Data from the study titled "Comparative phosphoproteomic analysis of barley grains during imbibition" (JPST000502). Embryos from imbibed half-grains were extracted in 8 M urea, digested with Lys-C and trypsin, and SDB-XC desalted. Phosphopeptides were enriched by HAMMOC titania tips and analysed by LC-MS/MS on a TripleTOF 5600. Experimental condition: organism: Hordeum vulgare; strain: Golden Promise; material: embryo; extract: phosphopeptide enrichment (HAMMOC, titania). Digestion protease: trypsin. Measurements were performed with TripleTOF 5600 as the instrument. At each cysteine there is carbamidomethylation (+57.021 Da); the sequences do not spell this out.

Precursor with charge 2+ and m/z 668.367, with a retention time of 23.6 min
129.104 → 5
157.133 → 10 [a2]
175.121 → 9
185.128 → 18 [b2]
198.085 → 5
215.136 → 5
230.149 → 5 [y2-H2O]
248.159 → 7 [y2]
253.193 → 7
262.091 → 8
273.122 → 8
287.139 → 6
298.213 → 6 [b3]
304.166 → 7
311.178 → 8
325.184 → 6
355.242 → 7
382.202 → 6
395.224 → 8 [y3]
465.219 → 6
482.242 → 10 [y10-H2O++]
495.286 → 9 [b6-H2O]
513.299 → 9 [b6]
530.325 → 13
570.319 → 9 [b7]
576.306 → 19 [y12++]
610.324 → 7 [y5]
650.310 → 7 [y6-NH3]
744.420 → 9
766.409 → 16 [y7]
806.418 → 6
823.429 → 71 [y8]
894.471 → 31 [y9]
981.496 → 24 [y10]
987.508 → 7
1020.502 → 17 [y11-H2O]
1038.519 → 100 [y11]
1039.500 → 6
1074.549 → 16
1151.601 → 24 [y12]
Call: ALIGSAGVGQSFTK (firm, 99%)
Bond coverage: 9 of 13; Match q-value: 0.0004; Termini: one end was not made by the enzyme